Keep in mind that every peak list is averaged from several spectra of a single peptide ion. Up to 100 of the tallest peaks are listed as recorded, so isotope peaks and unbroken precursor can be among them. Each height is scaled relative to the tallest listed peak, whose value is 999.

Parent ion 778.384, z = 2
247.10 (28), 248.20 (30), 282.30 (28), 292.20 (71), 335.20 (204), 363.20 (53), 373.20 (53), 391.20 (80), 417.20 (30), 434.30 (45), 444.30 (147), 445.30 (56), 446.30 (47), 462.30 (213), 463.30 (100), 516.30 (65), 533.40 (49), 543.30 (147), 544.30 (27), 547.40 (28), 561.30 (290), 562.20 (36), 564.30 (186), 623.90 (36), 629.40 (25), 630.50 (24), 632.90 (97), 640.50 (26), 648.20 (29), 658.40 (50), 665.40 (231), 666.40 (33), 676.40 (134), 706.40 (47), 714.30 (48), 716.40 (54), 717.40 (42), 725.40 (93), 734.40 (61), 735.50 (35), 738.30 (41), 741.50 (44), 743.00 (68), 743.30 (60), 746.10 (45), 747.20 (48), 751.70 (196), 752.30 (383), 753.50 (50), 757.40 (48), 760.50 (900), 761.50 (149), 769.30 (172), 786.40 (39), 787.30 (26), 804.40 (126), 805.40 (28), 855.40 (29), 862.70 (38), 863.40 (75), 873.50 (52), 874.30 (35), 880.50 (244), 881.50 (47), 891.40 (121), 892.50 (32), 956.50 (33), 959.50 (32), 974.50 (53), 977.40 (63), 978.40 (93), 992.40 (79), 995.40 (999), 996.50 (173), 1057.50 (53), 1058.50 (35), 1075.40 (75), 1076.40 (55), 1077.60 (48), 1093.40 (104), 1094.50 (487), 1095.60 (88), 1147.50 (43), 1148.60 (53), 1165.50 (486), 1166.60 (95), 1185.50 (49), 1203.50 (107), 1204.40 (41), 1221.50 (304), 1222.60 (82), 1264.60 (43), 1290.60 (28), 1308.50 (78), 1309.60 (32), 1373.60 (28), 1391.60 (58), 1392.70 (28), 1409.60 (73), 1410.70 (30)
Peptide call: SGFVAVDQSTTQSTK
Match confidence: 99%
Theoretical neutral mass: 1554.7526 Da
Explained intensity: 70%
Cleavages seen: 12 of 14
Organism: Schizosaccharomyces pombe
Order not shown by the fragments: S1-F3
Annotation:
248.20  y(2)
292.20  b(3)
335.20  y(3)
363.20  a(4)
373.20  b(4)-H2O
391.20  b(4)
434.30  a(5)
444.30  b(5)-H2O
462.30  b(5)
533.40  a(6)
543.30  b(6)-H2O
544.30  b(6)-H2O isotope
561.30  b(6)
562.20  b(6) isotope
564.30  y(5)
632.90  y(12)^2
658.40  b(7)-H2O
665.40  y(6)
666.40  y(6) isotope
676.40  b(7)
734.40  y(7)-H2O
735.50  y(7)-H2O isotope
752.30  y(7)
769.30  precursor-H2O^2
786.40  b(8)-H2O
804.40  b(8)
805.40  b(8) isotope
873.50  b(9)-H2O
880.50  y(8)
881.50  y(8) isotope
891.40  b(9)
892.50  b(9) isotope
974.50  b(10)-H2O
977.40  y(9)-H2O
978.40  y(9)-NH3
992.40  b(10)
995.40  y(9)
996.50  y(9) isotope
1093.40  b(11)
1094.50  y(10)
1095.60  y(10) isotope
1147.50  y(11)-H2O
1148.60  y(11)-NH3
1165.50  y(11)
1166.60  y(11) isotope
1203.50  b(12)-H2O
1221.50  b(12)
1222.60  b(12) isotope
1264.60  y(12)
1290.60  b(13)-H2O
1308.50  b(13)
1309.60  b(13) isotope
1391.60  b(14)-H2O
1409.60  b(14)
1410.70  b(14) isotope

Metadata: Origin (species): Schizosaccharomyces pombe. Method used for fragmentation: CID. MS2 resolution: low (0.5 m/z tolerance).